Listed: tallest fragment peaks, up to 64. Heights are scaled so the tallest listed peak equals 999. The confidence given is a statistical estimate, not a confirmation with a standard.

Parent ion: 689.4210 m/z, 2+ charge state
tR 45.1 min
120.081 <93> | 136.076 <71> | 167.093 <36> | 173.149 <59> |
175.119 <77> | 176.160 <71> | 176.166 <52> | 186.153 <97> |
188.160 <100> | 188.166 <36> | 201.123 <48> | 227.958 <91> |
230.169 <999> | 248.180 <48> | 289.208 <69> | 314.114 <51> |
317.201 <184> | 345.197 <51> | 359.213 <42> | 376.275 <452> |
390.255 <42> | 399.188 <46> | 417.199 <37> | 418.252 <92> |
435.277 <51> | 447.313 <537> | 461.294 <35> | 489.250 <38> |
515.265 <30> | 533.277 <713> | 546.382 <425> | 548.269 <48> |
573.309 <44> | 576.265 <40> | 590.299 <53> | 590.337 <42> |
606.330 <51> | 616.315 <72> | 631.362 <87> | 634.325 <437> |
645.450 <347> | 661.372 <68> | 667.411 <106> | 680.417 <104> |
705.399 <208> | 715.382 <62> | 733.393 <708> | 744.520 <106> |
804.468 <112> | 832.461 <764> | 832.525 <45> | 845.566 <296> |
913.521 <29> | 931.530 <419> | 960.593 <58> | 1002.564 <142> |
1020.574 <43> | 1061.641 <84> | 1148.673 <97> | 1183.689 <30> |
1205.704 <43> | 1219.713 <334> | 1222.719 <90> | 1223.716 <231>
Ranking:
1. [+229.1629]-STDTVVVAK[+229.1629] | 99%
Matched intensity: 75%; Bonds covered: 8 of 8; Protein match: Protein Obscurin (Obsc, A8DYP0); Position in protein: 3918-3926; Protein's organism: Drosophila melanogaster; Stretches of unproven order: none
Peak annotations:
201.12	int TV
230.17	cleaved tag
289.21	a(1)
317.20	b(1)
376.28	y(1)
390.26	a(2)
417.20	int TDTV
418.25	b(2)
447.31	y(2)
515.27	b(3)-H2O
533.28	b(3)
546.38	y(3)
606.33	a(4)
616.32	b(4)-H2O
634.33	b(4)
645.45	y(4)
680.42	p-H2O(2+)
705.40	a(5)
715.38	b(5)-H2O
733.39	b(5)
744.52	y(5)
804.47	a(6)
832.46	b(6)
845.57	y(6)
913.52	b(7)-H2O
931.53	b(7)
960.59	y(7)
1002.56	b(8)
1061.64	y(8)

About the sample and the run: The analysed material came from Drosophila melanogaster. Recorded for this sample: material: embryos; time: 18-24 h after egg laying; extract: anti-HA immunoprecipitation; mixed conditions: BRWD3-HA IP and Oregon-R control IP, 3 replicates each. Digestion of the proteins employed trypsin. MS/MS on Orbitrap Fusion, fragmentation by HCD.